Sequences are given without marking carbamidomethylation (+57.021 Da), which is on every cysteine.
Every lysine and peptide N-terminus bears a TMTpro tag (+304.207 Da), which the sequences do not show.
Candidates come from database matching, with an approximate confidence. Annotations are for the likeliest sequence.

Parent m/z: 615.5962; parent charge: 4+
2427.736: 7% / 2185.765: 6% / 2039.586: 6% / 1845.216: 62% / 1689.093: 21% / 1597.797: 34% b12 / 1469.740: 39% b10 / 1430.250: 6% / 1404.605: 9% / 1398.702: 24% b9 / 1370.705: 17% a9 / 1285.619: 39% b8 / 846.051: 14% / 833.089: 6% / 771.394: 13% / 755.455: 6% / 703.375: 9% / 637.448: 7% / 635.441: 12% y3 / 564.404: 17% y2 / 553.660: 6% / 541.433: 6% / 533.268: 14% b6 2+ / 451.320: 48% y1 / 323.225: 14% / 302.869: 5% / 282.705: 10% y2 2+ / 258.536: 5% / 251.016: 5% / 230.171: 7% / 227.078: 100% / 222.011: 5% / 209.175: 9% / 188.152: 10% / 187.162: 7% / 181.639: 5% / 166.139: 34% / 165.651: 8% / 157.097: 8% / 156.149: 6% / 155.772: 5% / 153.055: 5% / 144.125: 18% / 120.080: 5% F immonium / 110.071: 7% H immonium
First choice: M[+15.9949]DTFIHYGIAAGVQALK
How sure: 85%
Lower-ranked matches: MDTFIH[+15.9949]YGIAAGVQALK, probability 10%
Monoisotopic mass: 2458.3539 Da | Bond coverage: 8 of 16 | Observed mass: 2458.356 Da | Order taken from the database: M1-H6, Y7-G8, A11-G12, V13-Q14

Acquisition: Protease used: trypsin. Instrument | Orbitrap Exploris 480. The peak lists were processed by MaxQuant, which moves fragments of known charge to their 1+ m/z.